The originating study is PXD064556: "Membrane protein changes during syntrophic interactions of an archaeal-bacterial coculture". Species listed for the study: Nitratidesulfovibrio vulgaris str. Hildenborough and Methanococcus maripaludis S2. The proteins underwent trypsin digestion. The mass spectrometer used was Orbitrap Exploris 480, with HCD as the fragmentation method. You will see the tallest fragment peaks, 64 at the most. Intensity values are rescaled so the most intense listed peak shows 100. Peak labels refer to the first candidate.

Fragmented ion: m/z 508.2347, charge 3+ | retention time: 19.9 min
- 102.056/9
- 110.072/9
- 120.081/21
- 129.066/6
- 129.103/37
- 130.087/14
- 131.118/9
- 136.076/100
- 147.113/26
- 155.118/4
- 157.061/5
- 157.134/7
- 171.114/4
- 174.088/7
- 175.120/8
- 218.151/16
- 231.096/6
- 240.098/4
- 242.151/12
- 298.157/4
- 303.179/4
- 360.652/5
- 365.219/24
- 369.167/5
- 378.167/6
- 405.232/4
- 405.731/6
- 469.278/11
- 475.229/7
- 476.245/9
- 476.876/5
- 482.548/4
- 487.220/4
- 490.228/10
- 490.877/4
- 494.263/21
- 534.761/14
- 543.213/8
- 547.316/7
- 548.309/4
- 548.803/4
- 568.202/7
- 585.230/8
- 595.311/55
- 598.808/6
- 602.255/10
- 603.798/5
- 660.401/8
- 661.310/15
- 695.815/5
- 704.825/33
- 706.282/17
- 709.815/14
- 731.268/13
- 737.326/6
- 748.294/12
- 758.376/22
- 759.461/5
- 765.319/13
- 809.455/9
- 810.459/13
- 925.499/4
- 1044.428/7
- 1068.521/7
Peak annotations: 147.113 y1 +K, 218.151 y2 +A, 365.219 y3 +F, 494.263 y4 +E, 595.311 y5 +T, 298.157 y5 2+, 758.376 y6 +Y, 603.798 y9 2+ +REY, 661.310 y10 2+ +D, 704.825 y11 2+ +S, 602.255 b5, 765.319 b6 +Y, 129.103 y1-H2O, 130.087 y1-NH3, 695.815 y11-H2O 2+, 585.230 b5-NH3, 748.294 b6-NH3, 174.088 a2, 737.326 a6, 231.096 internal-TE, 378.167 internal-TEF, 102.056 Imm-E, 120.081 Imm-F, 136.076 Imm-Y
Candidates, best first:
#1 NSDREYYTEFAK	almost certain, 99%
Formula: C67H95N17O24; Precursor mass error: +5.7 ppm; Backbone bonds with an ion: 10 of 11; Source protein: Hydroxylamine reductase (hcp, Q6LZA9); Position in protein: 404-415; Organism: Methanococcus maripaludis; Residues the ladder does not order: R4-E5